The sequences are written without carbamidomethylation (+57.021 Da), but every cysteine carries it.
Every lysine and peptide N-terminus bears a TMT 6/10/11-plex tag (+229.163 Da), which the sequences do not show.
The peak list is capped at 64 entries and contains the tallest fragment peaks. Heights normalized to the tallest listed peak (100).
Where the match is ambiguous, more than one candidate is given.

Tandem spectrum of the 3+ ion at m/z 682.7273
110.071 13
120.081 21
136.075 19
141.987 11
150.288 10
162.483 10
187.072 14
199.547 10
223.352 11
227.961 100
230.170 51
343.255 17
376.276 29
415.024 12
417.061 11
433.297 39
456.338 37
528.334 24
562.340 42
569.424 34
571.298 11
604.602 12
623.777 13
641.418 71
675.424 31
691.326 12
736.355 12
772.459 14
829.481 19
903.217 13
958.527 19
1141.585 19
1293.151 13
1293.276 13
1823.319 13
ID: AVGALMGENSLVLEGK - confident, 99%
Mods: only the fixed ones
Elemental formula: C84[13C]8H158N20[15N]2O27S
Calculated monoisotopic mass: 2045.1597 Da
Mass error: +0.2 ppm
Bond coverage: 9 of 15
From protein: Villin-like protein quail (qua, Q23989)
Protein positions: 600-615
Stretches of unproven order: A1-A4, N9-V12
What each peak is:
230.170 cleaved tag
376.276 y1
433.297 y2
528.334 b4
562.340 y3
641.418 b5
675.424 y4
772.459 b6
829.481 b7
958.527 b8
1141.585 b10-H2O

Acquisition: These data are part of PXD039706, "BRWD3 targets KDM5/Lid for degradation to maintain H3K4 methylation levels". Sample species: Drosophila melanogaster. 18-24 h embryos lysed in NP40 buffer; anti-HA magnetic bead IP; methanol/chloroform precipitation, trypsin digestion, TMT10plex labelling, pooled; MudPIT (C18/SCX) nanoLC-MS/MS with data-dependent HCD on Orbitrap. Conditions of this sample: material: embryos; time: 18-24 h after egg laying; extract: anti-HA immunoprecipitation; mixed conditions: BRWD3-HA IP and Oregon-R control IP, 3 replicates each. Proteins were proteolysed with trypsin. Mass spectrometer: Orbitrap Fusion. Fragmentation method: HCD.